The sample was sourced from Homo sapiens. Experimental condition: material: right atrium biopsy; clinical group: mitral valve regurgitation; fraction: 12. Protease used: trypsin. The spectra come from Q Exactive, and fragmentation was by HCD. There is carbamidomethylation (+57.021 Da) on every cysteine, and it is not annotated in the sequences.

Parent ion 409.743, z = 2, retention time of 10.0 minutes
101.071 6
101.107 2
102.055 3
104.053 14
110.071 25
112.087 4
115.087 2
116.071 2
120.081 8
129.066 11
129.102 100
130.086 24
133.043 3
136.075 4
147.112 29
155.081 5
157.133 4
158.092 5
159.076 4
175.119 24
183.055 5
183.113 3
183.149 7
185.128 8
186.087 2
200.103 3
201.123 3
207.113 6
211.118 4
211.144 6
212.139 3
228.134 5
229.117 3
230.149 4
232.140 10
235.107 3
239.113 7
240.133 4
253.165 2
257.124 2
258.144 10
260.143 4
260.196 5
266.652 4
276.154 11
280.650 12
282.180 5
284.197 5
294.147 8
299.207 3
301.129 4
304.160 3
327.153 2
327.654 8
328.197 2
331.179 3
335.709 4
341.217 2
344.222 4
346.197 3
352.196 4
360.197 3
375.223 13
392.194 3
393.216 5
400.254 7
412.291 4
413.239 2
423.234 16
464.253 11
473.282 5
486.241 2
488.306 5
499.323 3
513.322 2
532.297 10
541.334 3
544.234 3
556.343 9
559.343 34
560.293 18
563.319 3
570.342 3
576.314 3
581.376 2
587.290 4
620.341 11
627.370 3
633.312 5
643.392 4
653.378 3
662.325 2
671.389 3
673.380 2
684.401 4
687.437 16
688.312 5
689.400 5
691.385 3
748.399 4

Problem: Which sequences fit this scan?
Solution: MKAIVEK
Confidence in the match: 0.99
Alternative assignments: none close

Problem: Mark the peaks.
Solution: y1-H2O at 129.102, y5 at 559.343, y1 at 147.112, y1-NH3 at 130.086, y6 at 687.437, Imm-M at 104.053, y3 at 375.223, y2 at 276.154, y2-H2O at 258.144, y4 at 488.306, internal-AIV at 284.197, y6-NH3^2 at 335.709, y6^2 at 344.222, internal-KAIV at 412.291, b2 at 260.143, y5-H2O at 541.334, b3 at 331.179, Imm-E at 102.055, Imm-K at 101.107, internal-AIVE at 413.239

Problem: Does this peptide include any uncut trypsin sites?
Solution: 1 altogether: after K2.

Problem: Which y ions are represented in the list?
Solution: y1, y2, y3, y4, y5 and y6.

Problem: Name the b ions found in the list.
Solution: b2 and b3.

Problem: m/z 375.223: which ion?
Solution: m/z 375.223 is identified as y3, representing the last 3 residues (VEK), charge 1+.